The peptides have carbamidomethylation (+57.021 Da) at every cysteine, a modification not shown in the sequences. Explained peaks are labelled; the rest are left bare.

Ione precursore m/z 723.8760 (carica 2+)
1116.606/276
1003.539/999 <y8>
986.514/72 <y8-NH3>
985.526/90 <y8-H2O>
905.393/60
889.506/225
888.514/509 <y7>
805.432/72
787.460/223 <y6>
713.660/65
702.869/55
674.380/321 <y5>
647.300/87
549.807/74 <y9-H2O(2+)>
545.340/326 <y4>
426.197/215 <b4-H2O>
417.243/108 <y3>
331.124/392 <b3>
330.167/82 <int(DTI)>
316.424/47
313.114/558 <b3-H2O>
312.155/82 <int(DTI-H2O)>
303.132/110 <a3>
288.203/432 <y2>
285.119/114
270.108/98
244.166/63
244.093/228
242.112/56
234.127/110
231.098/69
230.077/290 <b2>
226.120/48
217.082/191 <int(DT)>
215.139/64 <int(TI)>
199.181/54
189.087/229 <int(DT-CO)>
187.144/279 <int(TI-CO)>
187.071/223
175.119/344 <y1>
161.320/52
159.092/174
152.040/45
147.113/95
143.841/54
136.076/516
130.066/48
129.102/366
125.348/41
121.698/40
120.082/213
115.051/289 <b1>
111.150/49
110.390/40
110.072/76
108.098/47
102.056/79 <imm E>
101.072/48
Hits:
1. (carb)-ADTIDTIEKEIR | 99%
PTMs: carbamylation on the N-terminus
Elemental formula: C60H103N17O24
Error: +0.9 ppm
Intensity explained: 62%
Backbone bonds with an ion: 11 of 11
From protein: Ubiquitin carboxyl-terminal hydrolase 15 (USP15, Q9Y4E8)
Location: 155-166
Protein's organism: Homo sapiens
Neutral mass: 1445.737 Da
Order not shown by the fragments: none

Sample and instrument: The origin of the sample is Homo sapiens. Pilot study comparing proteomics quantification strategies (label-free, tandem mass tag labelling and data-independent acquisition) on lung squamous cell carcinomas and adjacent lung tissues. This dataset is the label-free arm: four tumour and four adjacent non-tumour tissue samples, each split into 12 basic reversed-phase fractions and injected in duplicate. Sample details: material: lung tissue; clinical group: lung squamous cell carcinoma tumor; method: label-free LC-MS/MS, Q Exactive, basic reversed-phase fractionation; fraction: bRPLC fraction 03. Proteins were cut into peptides with trypsin. Ions fragmented via HCD.